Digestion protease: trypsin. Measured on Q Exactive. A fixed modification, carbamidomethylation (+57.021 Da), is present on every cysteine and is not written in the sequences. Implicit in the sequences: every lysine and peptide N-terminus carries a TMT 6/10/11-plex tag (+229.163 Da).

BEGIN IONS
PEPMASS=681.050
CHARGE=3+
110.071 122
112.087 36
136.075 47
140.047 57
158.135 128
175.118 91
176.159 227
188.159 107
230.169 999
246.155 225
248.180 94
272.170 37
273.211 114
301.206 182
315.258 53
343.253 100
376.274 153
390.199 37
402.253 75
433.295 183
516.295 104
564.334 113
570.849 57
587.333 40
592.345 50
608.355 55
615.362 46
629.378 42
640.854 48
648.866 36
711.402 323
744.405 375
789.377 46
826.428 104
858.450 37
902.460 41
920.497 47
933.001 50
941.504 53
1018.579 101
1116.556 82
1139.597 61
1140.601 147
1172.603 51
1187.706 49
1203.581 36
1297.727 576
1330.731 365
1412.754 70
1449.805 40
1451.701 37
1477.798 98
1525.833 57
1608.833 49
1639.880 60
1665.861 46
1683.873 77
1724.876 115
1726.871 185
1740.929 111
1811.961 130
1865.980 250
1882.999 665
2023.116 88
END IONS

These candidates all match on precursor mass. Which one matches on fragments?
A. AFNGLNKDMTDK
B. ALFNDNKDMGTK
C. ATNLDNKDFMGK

ATNLDNKDFMGK, option C. b and y ions that find a matching peak: 7 for A, 4 for B and 22 for C.

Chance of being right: 99%
Interpreted peaks:
* 230.169 = intact tag
* 273.211 = a1
* 301.206 = b1
* 376.274 = y1
* 402.253 = b2
* 433.295 = y2
* 516.295 = b3
* 564.334 = y3
* 587.333 = DNK internal
* 592.345 = y6^2
* 608.355 = b7^2
* 629.378 = b4
* 640.854 = y7-NH3^2
* 711.402 = y4
* 744.405 = b5
* 826.428 = y5
* 858.450 = b6
* 1297.727 = y7
* 1330.731 = b8
* 1412.754 = y8
* 1449.805 = a9
* 1477.798 = b9
* 1525.833 = y9
* 1608.833 = b10
* 1639.880 = y10
* 1665.861 = b11
* 1740.929 = y11